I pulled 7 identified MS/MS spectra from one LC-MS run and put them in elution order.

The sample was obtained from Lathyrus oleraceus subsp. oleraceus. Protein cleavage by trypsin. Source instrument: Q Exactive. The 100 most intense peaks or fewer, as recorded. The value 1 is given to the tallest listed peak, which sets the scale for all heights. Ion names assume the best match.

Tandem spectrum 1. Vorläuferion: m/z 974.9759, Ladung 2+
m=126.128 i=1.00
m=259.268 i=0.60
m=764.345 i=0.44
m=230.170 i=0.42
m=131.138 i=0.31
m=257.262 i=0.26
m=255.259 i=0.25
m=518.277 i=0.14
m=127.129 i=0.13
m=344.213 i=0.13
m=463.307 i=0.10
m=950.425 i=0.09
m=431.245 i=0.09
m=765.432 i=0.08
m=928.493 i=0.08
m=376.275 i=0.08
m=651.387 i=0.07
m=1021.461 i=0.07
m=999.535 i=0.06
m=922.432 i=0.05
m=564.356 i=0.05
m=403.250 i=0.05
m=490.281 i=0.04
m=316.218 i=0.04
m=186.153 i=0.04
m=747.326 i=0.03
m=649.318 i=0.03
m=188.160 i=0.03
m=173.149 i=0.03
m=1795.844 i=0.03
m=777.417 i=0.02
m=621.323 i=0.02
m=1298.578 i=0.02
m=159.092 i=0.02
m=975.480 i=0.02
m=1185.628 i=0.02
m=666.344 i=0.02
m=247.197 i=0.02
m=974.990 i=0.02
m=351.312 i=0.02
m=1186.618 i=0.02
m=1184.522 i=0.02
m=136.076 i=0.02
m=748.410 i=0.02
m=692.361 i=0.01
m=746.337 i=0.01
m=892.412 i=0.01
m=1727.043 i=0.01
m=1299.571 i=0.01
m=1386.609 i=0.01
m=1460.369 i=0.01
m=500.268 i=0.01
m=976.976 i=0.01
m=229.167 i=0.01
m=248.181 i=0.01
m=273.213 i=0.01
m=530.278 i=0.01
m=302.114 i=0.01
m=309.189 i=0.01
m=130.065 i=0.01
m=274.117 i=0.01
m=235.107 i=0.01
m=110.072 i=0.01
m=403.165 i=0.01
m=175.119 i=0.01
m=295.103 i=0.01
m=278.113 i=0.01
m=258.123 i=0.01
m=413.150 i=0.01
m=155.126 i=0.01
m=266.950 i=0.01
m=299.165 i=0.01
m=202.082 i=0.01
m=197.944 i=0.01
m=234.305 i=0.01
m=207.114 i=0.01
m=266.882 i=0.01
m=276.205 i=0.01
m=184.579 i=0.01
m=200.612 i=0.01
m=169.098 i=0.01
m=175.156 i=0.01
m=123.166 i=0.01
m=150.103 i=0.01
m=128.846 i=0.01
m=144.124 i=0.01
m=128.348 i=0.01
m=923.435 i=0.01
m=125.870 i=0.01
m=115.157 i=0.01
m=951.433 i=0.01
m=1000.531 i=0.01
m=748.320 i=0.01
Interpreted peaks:
- 126.128: tag reporter
- 127.129: tag reporter
- 131.138: tag reporter
- 136.076: imm(Y)
- 159.092: imm(W)
- 202.082: NS internal
- 207.114: AY-28 internal
- 230.170: tag ion
- 235.107: AY internal
- 258.123: WA internal
- 274.117: DW-28 internal
- 278.113: YN internal
- 302.114: DW internal
- 316.218: a1
- 344.213: b1
- 376.275: y1
- 403.250: a2
- 431.245: b2
- 463.307: y2
- 490.281: a3
- 500.268: y7^2
- 518.277: b3
- 564.356: y3
- 621.323: a4
- 649.318: b4
- 651.387: y4
- 746.337: b5-18
- 747.326: b5-17
- 748.410: y5-17
- 764.345: b5
- 765.432: y5
- 922.432: a6
- 923.435: a6 13C
- 928.493: y6
- 950.425: b6
- 951.433: b6 13C
- 999.535: y7
- 1000.531: y7 13C
- 1021.461: b7
- 1184.522: b8
- 1298.578: b9
- 1299.571: b9 13C
Assignment: (tmt)-NSSMDWAYNSTSK(tmt) [99%]
Formula: C78[13C]8H131N19[15N]2O28S; Error: -1.5 ppm; Stretches of unproven order: none

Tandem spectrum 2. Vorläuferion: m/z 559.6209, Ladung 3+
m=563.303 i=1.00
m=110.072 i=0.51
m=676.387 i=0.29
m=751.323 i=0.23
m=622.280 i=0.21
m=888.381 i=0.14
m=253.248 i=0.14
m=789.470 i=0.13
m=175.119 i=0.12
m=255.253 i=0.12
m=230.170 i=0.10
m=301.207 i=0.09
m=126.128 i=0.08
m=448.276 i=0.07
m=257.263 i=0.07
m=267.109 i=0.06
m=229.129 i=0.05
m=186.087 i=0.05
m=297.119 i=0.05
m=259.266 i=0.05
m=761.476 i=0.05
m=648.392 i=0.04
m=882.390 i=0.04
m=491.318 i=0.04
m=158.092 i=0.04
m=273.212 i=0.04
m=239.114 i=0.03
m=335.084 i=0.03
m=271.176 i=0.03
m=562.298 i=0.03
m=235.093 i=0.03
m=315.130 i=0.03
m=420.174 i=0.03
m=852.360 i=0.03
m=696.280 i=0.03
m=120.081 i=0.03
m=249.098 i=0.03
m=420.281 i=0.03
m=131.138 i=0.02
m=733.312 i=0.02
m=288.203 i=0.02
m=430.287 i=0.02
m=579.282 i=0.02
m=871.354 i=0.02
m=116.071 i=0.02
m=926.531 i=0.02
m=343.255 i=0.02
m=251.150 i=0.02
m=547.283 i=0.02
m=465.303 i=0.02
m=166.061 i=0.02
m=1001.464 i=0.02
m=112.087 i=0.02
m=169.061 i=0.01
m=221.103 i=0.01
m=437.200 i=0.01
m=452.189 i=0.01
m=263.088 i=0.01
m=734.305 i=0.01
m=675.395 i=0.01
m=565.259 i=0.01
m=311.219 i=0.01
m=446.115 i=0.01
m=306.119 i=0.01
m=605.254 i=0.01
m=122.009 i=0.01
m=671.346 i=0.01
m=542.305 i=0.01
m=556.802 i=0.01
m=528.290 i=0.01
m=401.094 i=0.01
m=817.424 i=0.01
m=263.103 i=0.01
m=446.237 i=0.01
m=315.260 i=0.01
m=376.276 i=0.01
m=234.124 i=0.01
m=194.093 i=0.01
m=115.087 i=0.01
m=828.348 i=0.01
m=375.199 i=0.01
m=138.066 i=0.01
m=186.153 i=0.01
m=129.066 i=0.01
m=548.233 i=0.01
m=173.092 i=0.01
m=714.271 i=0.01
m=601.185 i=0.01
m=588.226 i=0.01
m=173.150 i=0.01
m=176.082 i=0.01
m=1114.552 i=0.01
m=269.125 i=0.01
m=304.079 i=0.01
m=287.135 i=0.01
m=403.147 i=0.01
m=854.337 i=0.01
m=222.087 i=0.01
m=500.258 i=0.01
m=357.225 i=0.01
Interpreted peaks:
- 110.072: imm(H)
- 112.087: imm(R-17)
- 120.081: imm(F)
- 126.128: tag reporter
- 131.138: tag reporter
- 158.092: y1-17
- 175.119: y1
- 186.087: GQ internal
- 230.170: tag ion
- 235.093: C[+45.9877]L-28 internal
- 239.114: HE-28 internal
- 249.098: HE-18 internal
- 251.150: LH internal
- 263.088: C[+45.9877]L internal
- 263.103: FD internal
- 267.109: HE internal
- 271.176: y2-17
- 273.212: a1
- 288.203: y2
- 297.119: EGQ-18 internal
- 301.207: b1
- 315.130: EGQ internal
- 335.084: GQC[+45.9877] internal
- 420.174: y3-17
- 420.281: a2
- 437.200: y3
- 448.276: b2
- 452.189: HEGQ internal
- 528.290: b7^2
- 548.233: y4-17
- 556.802: b8^2
- 563.303: b3
- 565.259: y4
- 605.254: y5-17
- 622.280: y5
- 648.392: a4
- 676.387: b4
- 733.312: y6-18
- 751.323: y6
- 761.476: a5
- 789.470: b5
- 871.354: y7-17
- 888.381: y7
- 926.531: b6
- 1001.464: y8
- 1114.552: y9
Assignment: [+229.1629]-AFDLLHEGQC[+45.9877]LR [90%]

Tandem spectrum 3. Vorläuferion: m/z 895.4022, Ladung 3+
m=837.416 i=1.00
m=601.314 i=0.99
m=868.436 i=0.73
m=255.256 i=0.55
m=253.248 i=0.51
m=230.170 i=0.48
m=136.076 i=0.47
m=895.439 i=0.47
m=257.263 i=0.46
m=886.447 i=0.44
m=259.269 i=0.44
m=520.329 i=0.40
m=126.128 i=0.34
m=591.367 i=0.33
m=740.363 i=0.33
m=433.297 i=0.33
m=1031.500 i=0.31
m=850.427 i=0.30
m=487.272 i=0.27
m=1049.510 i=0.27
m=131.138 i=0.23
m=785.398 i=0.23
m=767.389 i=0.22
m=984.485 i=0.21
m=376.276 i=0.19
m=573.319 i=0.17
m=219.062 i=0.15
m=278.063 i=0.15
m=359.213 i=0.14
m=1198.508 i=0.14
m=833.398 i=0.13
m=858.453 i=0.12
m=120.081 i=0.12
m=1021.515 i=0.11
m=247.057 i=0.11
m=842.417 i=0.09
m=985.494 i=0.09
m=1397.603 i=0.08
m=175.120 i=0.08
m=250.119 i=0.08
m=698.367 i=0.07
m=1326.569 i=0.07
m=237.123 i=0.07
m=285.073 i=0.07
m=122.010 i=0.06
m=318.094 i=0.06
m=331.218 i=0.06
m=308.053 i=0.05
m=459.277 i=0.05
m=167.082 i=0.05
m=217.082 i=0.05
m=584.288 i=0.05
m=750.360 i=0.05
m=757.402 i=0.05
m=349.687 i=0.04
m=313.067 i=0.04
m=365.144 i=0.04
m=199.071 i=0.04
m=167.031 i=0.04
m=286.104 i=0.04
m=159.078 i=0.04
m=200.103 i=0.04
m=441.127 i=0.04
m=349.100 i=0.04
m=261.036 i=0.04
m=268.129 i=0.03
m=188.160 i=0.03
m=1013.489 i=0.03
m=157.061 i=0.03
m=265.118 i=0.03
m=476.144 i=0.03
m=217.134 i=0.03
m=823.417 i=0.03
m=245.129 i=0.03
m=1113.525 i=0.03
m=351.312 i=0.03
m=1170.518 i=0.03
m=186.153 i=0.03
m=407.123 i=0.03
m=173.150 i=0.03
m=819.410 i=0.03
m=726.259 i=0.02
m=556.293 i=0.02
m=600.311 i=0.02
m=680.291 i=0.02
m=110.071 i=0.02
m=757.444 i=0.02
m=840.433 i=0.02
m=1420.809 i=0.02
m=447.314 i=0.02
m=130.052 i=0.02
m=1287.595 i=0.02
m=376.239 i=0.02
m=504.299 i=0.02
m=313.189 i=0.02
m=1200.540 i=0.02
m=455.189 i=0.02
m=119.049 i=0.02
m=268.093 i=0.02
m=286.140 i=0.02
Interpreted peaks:
- 120.081: imm(F)
- 126.128: tag reporter
- 131.138: tag reporter
- 136.076: imm(Y)
- 159.078: AS internal
- 199.071: SE-18 internal
- 200.103: QA internal
- 217.082: SE internal
- 217.134: FP-28 internal
- 219.062: PC[+45.9877]-28 internal
- 230.170: tag ion
- 237.123: TY-28 internal
- 245.129: FP internal
- 247.057: PC[+45.9877] internal
- 265.118: TY internal
- 268.129: PST-18 internal
- 278.063: C[+45.9877]Q internal
- 285.073: YC[+45.9877]-28 internal
- 286.140: PST internal
- 313.067: YC[+45.9877] internal
- 318.094: PC[+45.9877]A internal
- 331.218: a1
- 349.100: C[+45.9877]QA internal
- 359.213: b1
- 376.276: y1
- 433.297: y2
- 441.127: YC[+45.9877]Q internal
- 459.277: a2
- 487.272: b2
- 520.329: y3
- 573.319: a3
- 584.288: b3-17
- 591.367: y4
- 601.314: b3
- 698.367: b4
- 726.259: PSTYC[+45.9877]Q internal
- 740.363: y5
- 757.402: a5
- 767.389: b5-18
- 785.398: b5
- 819.410: y6-18
- 837.416: y6
- 858.453: a6
- 868.436: b6-18
- 886.447: b6
- 984.485: y7
- 985.494: y7 13C
- 1021.515: a7
- 1031.500: b7-18
- 1049.510: b7
- 1113.525: y8
- 1170.518: a8
- 1198.508: b8
- 1287.595: y10
- 1326.569: b9
- 1397.603: b10
Assignment: [+229.1629]-EQNPSTYC[+45.9877]QASSEFPC[+45.9877]ASGK[+229.1629] [90%]

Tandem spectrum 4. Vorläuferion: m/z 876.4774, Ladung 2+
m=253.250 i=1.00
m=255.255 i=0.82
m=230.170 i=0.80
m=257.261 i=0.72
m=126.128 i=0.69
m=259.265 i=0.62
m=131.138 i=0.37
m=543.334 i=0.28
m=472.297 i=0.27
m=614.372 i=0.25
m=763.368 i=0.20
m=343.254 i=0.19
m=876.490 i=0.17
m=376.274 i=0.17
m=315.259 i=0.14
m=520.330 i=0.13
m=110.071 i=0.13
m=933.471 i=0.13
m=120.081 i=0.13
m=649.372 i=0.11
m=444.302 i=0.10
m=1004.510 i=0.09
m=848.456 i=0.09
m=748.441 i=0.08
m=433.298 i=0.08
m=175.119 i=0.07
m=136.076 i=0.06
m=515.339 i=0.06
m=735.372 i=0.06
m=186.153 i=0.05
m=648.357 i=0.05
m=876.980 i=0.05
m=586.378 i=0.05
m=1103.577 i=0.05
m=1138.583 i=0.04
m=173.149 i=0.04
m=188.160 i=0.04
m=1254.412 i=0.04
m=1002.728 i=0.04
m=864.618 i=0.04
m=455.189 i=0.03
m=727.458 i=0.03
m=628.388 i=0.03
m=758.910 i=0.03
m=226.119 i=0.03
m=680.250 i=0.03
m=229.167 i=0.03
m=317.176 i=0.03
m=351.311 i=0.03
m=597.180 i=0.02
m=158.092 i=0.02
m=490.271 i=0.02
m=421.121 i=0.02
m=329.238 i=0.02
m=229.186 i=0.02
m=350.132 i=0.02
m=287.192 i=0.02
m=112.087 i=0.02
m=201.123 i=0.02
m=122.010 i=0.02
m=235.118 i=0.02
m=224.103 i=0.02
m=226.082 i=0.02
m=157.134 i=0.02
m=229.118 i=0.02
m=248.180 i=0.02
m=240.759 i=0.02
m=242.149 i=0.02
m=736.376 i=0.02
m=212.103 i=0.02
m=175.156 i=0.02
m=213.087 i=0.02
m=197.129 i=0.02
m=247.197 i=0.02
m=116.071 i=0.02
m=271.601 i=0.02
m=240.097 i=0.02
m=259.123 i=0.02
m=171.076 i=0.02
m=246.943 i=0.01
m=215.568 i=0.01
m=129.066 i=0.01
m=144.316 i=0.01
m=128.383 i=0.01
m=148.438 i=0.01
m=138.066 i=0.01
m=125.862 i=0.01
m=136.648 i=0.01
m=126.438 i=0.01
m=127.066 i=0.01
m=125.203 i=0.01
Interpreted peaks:
- 126.128: tag reporter
- 131.138: tag reporter
- 230.170: tag ion
- 242.149: IGA internal
- 315.259: a1
- 343.254: b1
- 376.274: y1
- 421.121: EAAC[+45.9877] internal
- 433.298: y2
- 444.302: a2
- 472.297: b2
- 515.339: a3
- 520.330: y3
- 543.334: b3
- 586.378: a4
- 614.372: b4
- 649.372: y4
- 735.372: a5
- 736.376: a5 13C
- 748.441: y5
- 763.368: b5
- 933.471: b7
- 1004.510: b8
- 1103.577: b9
- 1138.583: y9
Assignment: [+229.1629]-LEAAC[+45.9877]IGAVESGK[+229.1629] [90%]

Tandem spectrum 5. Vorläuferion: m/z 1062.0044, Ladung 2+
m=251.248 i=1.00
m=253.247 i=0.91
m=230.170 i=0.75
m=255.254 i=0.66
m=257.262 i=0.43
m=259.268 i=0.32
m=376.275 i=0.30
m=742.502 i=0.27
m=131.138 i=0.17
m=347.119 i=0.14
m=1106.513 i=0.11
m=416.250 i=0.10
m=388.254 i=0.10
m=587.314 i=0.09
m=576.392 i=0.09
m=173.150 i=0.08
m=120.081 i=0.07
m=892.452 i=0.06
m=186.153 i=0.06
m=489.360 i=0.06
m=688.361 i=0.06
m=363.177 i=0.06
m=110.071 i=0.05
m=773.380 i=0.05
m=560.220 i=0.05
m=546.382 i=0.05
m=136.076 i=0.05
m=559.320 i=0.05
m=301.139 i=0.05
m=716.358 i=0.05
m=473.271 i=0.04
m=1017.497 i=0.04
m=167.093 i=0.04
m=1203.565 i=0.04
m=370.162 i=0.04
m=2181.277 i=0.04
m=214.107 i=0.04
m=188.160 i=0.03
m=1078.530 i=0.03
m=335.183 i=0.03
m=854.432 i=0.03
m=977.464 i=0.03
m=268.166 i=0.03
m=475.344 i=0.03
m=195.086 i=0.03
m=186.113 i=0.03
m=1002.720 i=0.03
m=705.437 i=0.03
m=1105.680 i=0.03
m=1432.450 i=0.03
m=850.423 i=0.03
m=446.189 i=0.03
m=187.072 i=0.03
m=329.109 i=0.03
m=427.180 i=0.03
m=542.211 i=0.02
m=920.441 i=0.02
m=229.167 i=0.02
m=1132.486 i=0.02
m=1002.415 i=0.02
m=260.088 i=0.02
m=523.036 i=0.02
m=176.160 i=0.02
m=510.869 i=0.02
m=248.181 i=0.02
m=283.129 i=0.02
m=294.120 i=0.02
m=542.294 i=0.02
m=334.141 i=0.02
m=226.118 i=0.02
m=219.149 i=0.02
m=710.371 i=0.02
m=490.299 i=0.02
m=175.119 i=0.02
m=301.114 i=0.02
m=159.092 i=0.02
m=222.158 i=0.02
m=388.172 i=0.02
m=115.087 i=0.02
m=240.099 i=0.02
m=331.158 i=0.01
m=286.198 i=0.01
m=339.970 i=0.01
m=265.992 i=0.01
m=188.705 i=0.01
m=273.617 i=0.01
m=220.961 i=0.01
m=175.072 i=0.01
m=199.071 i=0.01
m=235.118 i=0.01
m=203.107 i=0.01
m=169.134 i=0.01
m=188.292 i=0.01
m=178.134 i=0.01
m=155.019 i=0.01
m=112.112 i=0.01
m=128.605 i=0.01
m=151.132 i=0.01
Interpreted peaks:
- 120.081: imm(F)
- 131.138: tag reporter
- 136.076: imm(Y)
- 159.092: imm(W)
- 230.170: tag ion
- 376.275: y1
- 388.254: a1
- 416.250: b1
- 473.271: b2
- 489.360: y2
- 559.320: a3
- 576.392: y3
- 587.314: b3
- 688.361: a4
- 705.437: y4
- 716.358: b4
- 773.380: b5
- 854.432: y5
- 892.452: a6
- 920.441: b6
- 977.464: b7
- 1017.497: y6
- 1106.513: b8
- 1203.565: y8
Assignment: [+229.1629]-WGNEGFGEYC[+45.9877]ESLK[+229.1629] [90%]
Taxon: Pisum sativum

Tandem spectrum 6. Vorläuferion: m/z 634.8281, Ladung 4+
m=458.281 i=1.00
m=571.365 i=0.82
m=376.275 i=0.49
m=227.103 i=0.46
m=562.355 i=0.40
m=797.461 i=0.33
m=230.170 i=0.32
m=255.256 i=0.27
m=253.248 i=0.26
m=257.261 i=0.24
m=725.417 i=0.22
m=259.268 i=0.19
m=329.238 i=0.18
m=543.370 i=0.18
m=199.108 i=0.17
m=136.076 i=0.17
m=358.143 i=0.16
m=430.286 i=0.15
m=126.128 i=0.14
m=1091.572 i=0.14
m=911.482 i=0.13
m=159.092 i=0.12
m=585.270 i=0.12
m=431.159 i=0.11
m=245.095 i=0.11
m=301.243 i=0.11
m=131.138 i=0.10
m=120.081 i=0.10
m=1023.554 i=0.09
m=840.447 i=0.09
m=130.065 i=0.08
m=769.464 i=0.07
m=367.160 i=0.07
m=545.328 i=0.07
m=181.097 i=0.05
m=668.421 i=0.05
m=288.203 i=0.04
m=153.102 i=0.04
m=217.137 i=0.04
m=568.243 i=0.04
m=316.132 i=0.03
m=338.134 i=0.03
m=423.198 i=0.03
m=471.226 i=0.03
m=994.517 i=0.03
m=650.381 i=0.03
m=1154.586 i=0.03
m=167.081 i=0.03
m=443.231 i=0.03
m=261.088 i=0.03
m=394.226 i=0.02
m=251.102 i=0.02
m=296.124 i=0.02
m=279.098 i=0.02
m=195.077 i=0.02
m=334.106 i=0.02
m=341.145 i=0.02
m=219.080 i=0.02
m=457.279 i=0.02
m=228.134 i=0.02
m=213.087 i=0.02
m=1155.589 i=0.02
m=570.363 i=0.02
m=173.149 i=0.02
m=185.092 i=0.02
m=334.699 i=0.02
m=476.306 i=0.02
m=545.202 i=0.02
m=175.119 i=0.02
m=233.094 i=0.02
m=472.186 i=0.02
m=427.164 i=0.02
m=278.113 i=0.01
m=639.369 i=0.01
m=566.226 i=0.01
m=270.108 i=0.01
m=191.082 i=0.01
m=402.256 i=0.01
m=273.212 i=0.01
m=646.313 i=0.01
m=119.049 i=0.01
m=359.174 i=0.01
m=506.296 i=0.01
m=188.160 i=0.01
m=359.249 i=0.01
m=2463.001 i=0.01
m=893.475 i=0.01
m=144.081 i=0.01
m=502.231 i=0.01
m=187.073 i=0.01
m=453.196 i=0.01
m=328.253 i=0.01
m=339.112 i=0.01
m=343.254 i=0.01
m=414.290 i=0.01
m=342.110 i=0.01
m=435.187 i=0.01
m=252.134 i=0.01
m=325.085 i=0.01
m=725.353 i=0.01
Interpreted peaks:
- 126.128: tag reporter
- 131.138: tag reporter
- 136.076: imm(Y)
- 159.092: imm(W)
- 187.073: AD internal
- 199.108: PE-28 internal
- 219.080: M(ox)A internal
- 227.103: PE internal
- 228.134: IN internal
- 230.170: tag ion
- 233.094: EM-28 internal
- 245.095: PM(ox) internal
- 251.102: DY-28 internal
- 261.088: EM internal
- 279.098: DY internal
- 301.243: a1
- 316.132: PM(ox)A internal
- 329.238: b1
- 334.106: M(ox)AD internal
- 358.143: PEM internal
- 359.174: MIN internal
- 359.249: y1-17
- 376.275: y1
- 430.286: a2
- 431.159: PM(ox)AD internal
- 453.196: PEPE internal
- 458.281: b2
- 471.226: PEMI internal
- 543.370: a3
- 545.328: y2-17
- 562.355: y2
- 571.365: b3
- 585.270: PEMIN internal
- 668.421: b4
- 725.417: y3
- 769.464: a5
- 797.461: b5
- 840.447: y4
- 893.475: y5-18
- 911.482: y5
- 994.517: y6-64
- 1023.554: b7
- 1091.572: y7-64
- 1154.586: b8
- 1155.589: b8 13C
Assignment: (tmt)-VEIPEPEMINPM(ox)ADYWK(tmt) [85%] / (tmt)-VEIPEPEM(ox)INPMADYWK(tmt) [15%]
Same sequence; the site is what is uncertain.
Formula: C110[13C]8H180N22[15N]2O33S2; Error: +1.5 ppm; Taxon: Pisum sativum; Stretches of unproven order: P6-E7, I9-M12

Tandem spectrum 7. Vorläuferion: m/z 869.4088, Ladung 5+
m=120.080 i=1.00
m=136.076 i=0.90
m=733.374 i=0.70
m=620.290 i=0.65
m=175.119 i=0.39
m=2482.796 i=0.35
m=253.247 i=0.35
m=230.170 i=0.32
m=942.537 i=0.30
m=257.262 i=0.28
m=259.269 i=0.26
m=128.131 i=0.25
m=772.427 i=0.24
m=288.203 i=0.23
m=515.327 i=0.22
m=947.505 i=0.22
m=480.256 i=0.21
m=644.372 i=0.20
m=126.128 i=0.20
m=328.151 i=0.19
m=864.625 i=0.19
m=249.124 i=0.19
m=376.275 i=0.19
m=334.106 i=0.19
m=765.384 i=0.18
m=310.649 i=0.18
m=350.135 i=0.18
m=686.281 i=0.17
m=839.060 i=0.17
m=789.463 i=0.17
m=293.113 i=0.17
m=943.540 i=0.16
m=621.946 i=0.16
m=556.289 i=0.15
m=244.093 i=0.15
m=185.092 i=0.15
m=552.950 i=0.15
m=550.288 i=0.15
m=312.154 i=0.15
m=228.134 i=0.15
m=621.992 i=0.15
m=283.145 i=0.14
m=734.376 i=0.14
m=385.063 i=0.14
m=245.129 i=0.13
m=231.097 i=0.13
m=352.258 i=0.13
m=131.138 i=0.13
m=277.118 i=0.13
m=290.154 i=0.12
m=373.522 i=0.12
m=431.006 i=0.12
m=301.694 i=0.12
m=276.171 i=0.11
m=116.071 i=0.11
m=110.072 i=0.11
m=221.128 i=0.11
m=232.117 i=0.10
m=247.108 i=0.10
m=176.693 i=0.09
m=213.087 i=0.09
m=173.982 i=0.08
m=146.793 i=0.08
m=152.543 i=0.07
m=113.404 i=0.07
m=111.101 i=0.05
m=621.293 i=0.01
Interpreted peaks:
- 120.080: imm(F)
- 126.128: tag reporter
- 128.131: tag reporter
- 131.138: tag reporter
- 136.076: imm(Y)
- 175.119: y1
- 230.170: tag ion
- 288.203: y2
- 334.106: DAM(ox) internal
- 350.135: DSF internal
- 515.327: y4
- 556.289: b3-64
- 620.290: b3
- 621.293: b3 13C
- 644.372: y5
- 733.374: b4
- 734.376: b4 13C
- 772.427: y6
- 942.537: y8
- 943.540: y8 13C
- 947.505: b6
Assignment: (tmt)-M(ox)NELLTTEGQDFYTFYEEVYDSFDAM(ox)GLQENLLR [90%]
Formula: C190[13C]4H285N42[15N]O66S2; Error: +6.1 ppm; Taxon: Pisum sativum; Stretches of unproven order: M1-E3, L5-T6, T7-M26, G27-L28, N31-L32